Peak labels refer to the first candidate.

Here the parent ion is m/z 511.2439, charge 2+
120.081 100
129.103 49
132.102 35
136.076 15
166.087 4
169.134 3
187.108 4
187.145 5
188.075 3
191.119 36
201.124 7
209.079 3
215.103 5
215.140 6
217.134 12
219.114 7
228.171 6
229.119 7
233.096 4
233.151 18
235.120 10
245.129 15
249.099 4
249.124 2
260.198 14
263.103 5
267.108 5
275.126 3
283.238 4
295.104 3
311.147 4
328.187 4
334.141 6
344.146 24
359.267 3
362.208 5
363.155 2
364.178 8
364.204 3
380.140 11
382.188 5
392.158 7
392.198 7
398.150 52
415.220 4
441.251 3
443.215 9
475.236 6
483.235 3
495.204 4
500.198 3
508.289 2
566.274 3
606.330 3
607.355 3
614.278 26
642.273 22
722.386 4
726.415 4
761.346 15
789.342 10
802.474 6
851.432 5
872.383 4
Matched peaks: y1 +L at 132.10 | y2 +T at 233.15 | b3 +MEH at 398.15 | b4 +P at 495.20 | b5 +F at 642.27 | b6 +F at 789.34 | y2-H2O at 215.14 | y3-H2O at 362.21 | y5-H2O at 606.33 | b3-H2O at 380.14 | b7-H2O at 872.38 | a2 at 233.10 | a5 at 614.28 | a6 at 761.35 | int. PF-CO at 217.13 | int. HP at 235.12 | int. PF at 245.13 | int. EH-H2O at 249.10 | int. FT at 249.12 | int. EH at 267.11 | int. HPF at 382.19 | int. PFF at 392.20 | imm F at 120.08
Candidates: {"MEHPFFTL": "99%"}
PTMs: none; Formula: C49H68N10O12S; Mass error: -0.6 ppm; Explained intensity: 56%; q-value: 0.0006; Species: Homo sapiens; Neutral mass: 1020.473 Da

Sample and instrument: This one is from Homo sapiens. Experimental condition: material: lung tumor tissue; clinical group: non-small cell lung carcinoma; extract: MHC class I immunoprecipitation (W6/32), eluted peptides. Sample preparation did not include digestion with a protease. Instrument of acquisition: orbitrap.